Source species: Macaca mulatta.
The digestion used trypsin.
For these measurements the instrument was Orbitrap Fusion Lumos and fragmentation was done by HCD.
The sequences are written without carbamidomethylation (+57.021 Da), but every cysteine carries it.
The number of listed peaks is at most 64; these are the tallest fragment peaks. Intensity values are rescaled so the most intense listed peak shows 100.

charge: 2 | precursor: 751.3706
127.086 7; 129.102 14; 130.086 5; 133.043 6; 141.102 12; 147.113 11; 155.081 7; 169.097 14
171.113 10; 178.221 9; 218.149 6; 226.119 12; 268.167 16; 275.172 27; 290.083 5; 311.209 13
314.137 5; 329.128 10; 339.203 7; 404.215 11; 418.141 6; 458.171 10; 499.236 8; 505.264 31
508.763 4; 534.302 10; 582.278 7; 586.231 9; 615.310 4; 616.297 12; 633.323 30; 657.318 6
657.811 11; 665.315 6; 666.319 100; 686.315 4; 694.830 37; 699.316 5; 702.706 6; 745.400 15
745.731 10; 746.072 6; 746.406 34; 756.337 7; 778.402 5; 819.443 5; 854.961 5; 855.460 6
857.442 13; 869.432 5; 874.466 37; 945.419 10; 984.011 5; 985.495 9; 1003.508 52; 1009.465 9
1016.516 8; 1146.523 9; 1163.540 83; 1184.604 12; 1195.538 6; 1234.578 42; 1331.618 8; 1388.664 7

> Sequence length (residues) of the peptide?
Residues: 14.

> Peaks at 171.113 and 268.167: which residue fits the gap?
Subtraction gives 97.054, which matches the residue mass of proline (P) (97.053).

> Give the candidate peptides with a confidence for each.
LGPACEQIQTEGAK 0.99

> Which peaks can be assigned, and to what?
127.086 (internal GP-CO); 129.102 (y_1-H2O); 130.086 (y_1-NH3); 133.043 (Imm-C(cam)); 141.102 (internal PA-CO); 147.113 (y_1); 155.081 (internal GP); 169.097 (internal PA); 171.113 (b_2); 218.149 (y_2); 226.119 (internal GPA); 268.167 (b_3); 275.172 (y_3); 290.083 (internal CE); 311.209 (a_4); 329.128 (internal PAC); 339.203 (b_4); 404.215 (y_4); 418.141 (internal CEQ); 458.171 (internal PACE); 499.236 (b_5); 505.264 (y_5); 582.278 (y_10^2); 586.231 (internal PACEQ); 615.310 (y_6-H2O); 616.297 (y_6-NH3); 633.323 (y_6); 657.318 (y_12-H2O^2); 657.811 (y_12-NH3^2); 666.319 (y_12^2); 686.315 (y_13-NH3^2); 694.830 (y_13^2); 699.316 (internal PACEQI); 746.406 (y_7); 756.337 (b_7); 857.442 (y_8-NH3); 874.466 (y_8); 985.495 (y_9-H2O); 1003.508 (y_9); 1146.523 (y_10-NH3); 1163.540 (y_10); 1234.578 (y_11); 1388.664 (y_13)

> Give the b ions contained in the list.
b2, b3, b4, b5 and b7.

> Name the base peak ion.
The identity of the m/z 666.319 peak is y_12^2: the last 12 residues (PACEQIQTEGAK), charge 2+.